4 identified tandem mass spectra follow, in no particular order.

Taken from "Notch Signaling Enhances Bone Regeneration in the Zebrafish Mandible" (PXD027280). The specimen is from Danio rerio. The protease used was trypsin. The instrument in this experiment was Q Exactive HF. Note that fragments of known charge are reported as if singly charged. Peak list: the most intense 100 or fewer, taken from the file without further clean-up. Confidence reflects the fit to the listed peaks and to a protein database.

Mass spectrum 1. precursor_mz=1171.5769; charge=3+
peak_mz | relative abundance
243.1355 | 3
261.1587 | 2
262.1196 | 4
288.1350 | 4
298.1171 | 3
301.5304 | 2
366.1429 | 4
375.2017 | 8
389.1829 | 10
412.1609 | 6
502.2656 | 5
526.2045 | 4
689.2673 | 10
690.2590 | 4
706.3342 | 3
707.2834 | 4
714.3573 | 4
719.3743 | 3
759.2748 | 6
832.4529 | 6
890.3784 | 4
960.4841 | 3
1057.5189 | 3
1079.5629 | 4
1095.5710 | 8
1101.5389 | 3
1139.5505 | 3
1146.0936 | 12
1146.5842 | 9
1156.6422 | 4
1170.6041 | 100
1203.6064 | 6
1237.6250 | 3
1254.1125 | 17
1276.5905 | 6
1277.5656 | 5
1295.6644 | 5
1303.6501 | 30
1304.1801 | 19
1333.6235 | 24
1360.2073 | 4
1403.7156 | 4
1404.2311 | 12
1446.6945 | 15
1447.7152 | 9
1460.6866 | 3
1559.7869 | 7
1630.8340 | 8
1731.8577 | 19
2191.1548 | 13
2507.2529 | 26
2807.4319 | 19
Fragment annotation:
y9	1139.5505
y10 +H	1276.5905
y11 +G	1333.6235
y12 +L	1446.6945
y13 +I	1559.7869
y14 +A	1630.8340
y15 +T	1731.8577
y19^2+	1095.5710
y20^2+ +T	1146.0936
y21^2+ +D	1203.6064
y22 +T	2507.2529
y22^2+	1254.1125
y23^2+ +V	1303.6501
y24^2+ +I	1360.2073
y25^2+ +S	1403.7156
b5	707.2834
b2-H2O	298.1171
b3-H2O	412.1609
b4-H2O	526.2045
b5-H2O	689.2673
b5-NH3	690.2590
b7-NH3	890.3784
a2	288.1350
internal EL	243.1355
Likeliest peptide: EWNNYSIVTDTPVYVTAILGHTWASELNYR
Reliability: good, 90%
Modifications: none | Formula: C161H234N40O49 | Error: +1.1 ppm | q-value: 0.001

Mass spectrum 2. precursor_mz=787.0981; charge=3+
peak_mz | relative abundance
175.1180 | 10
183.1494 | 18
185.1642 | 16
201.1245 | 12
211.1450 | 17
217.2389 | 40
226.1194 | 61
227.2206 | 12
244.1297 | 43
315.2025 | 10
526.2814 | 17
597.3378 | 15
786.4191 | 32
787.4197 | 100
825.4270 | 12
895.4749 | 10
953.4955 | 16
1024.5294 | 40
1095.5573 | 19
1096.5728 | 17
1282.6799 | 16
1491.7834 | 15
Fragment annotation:
y7	825.4270
y8 +Q	953.4955
y9 +A	1024.5294
y10 +A	1095.5573
y14	1491.7834
b3 +GSV	244.1297
y17-NH3^2+	895.4749
b3-H2O	226.1194
internal PL-CO	183.1494
internal PL	211.1450
internal PLVTD	526.2814
Likeliest peptide: GSVVPLVTDPISVAAQEVYSLSK
Reliability: good, 90%
Modifications: none | Formula: C106H175N25O35 | Error: +1.8 ppm | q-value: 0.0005

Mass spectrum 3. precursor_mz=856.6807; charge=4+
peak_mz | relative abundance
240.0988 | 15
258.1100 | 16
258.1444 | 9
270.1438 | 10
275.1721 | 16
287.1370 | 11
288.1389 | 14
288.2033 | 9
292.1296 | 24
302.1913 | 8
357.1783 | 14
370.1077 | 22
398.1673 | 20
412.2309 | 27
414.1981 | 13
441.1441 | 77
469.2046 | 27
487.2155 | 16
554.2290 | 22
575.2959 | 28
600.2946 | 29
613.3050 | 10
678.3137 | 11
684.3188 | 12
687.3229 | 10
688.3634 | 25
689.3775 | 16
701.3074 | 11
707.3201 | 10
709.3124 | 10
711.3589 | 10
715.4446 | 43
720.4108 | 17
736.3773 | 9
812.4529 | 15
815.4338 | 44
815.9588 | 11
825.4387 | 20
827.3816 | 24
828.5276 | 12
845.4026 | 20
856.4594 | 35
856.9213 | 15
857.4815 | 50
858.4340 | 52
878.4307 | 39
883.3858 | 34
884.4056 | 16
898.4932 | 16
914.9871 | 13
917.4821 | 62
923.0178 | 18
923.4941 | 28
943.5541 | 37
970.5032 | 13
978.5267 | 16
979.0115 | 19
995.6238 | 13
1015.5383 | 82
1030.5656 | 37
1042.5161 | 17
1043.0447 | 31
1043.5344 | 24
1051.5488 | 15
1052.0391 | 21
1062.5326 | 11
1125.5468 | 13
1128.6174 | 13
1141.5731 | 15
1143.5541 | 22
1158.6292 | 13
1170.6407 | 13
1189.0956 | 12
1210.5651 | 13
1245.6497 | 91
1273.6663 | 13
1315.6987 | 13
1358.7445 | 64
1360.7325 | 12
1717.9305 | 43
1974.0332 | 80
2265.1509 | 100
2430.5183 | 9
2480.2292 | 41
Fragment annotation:
y2 +QK	275.1721
y3 +H	412.2309
y4 +Y	575.2959
y7 +TQL	917.4821
y8 +L	1030.5656
y9 +Q	1158.6292
y10 +S	1245.6497
y11 +L	1358.7445
y17	1974.0332
y18^2+ +Q	1051.5488
y19 +Y	2265.1509
y21 +SQ	2480.2292
b4	287.1370
b6 +EA	487.2155
b7 +L	600.2946
b8 +S	687.3229
b10 +SA	845.4026
y2-NH3	258.1444
y12-H2O^2+	720.4108
y17-NH3^2+	979.0115
y18-NH3^2+	1043.0447
b5-H2O	398.1673
b6-H2O	469.2046
b10-H2O	827.3816
internal QE-H2O	240.0988
internal QE	258.1100
internal QY	292.1296
Likeliest peptide: SAGAEALSSAVSQYQEQSATVLSQLTQLYHQK
Reliability: firm, 99%
Modifications: none | Formula: C147H235N41O53 | Error: -0.5 ppm | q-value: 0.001

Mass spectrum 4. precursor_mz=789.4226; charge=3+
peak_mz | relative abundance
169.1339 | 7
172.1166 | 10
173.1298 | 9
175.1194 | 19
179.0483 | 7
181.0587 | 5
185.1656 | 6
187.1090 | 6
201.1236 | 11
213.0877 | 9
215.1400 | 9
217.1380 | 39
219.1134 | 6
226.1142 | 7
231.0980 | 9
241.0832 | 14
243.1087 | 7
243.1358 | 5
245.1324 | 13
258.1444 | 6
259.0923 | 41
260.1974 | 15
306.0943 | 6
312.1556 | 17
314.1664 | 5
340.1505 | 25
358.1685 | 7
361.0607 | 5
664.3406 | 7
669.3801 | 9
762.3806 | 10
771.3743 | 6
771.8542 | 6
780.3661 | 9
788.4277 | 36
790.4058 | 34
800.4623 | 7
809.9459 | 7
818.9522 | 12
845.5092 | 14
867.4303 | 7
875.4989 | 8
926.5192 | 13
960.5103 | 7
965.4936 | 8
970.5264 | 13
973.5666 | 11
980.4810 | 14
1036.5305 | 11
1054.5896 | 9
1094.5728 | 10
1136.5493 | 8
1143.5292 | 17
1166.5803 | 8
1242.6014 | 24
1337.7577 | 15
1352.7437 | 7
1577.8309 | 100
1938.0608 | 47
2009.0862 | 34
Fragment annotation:
y2 +LK	260.1974
y8	845.5092
y9 +Q	973.5666
y12 +HNI	1337.7577
y12^2+	669.3801
y15^2+ +EAV	818.9522
y16^2+ +L	875.4989
y18 +ST	1938.0608
y19 +A	2009.0862
y20^2+ +V	1054.5896
b2 +EE	259.0923
b11	1166.5803
y15-H2O^2+	809.9459
b2-H2O	241.0832
b3-H2O	340.1505
a2	231.0980
internal VAS	258.1444
Likeliest peptide: EEVASTLEAVHNIQSVSQALLK
Reliability: good, 90%
Modifications: none | Formula: C102H172N28O36 | Error: -1.2 ppm | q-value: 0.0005